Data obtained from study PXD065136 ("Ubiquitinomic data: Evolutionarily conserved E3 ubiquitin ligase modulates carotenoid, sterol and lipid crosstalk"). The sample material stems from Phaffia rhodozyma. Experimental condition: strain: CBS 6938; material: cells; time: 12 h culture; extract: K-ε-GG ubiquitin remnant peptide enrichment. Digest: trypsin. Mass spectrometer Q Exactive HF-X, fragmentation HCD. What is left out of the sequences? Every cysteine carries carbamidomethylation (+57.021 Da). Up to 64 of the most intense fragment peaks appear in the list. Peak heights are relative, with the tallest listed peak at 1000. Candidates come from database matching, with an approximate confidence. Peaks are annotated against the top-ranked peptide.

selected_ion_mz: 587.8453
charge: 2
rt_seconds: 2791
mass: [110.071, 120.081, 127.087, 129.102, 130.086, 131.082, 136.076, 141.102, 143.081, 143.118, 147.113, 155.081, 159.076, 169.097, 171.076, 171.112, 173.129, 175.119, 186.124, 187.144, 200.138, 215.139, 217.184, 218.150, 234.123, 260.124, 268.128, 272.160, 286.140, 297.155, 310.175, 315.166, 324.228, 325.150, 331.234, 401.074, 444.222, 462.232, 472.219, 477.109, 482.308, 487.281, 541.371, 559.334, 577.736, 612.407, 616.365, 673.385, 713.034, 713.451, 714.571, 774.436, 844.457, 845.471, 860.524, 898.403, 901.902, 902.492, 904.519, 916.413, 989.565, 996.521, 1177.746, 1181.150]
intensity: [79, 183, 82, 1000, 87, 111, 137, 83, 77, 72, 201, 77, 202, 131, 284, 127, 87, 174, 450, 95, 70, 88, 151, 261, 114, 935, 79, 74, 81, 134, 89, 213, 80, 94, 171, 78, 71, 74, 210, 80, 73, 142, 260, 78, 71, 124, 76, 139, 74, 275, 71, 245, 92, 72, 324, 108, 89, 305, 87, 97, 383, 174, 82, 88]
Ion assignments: 120.081 immonium F; 129.102 y1-H2O; 130.086 y1-NH3; 147.113 y1; 169.097 b2-NH3; 186.124 b2; 200.138 y2-H2O; 218.150 y2; 297.155 b3-H2O; 315.166 b3; 324.228 internal PII; 331.234 y3; 444.222 b4-H2O; 462.232 b4; 541.371 y5; 559.334 y10²⁺; 612.407 y6; 713.451 y7; 844.457 b8; 860.524 y8; 989.565 y9
Assignment: GKEFTAPIIAK
Estimated confidence: almost certain, 99%
Alternatives: none close
Calculated monoisotopic mass: 1173.6758 Da; Protein: Uncharacterized protein (A0A0F7SGU8); Taxon: Phaffia rhodozyma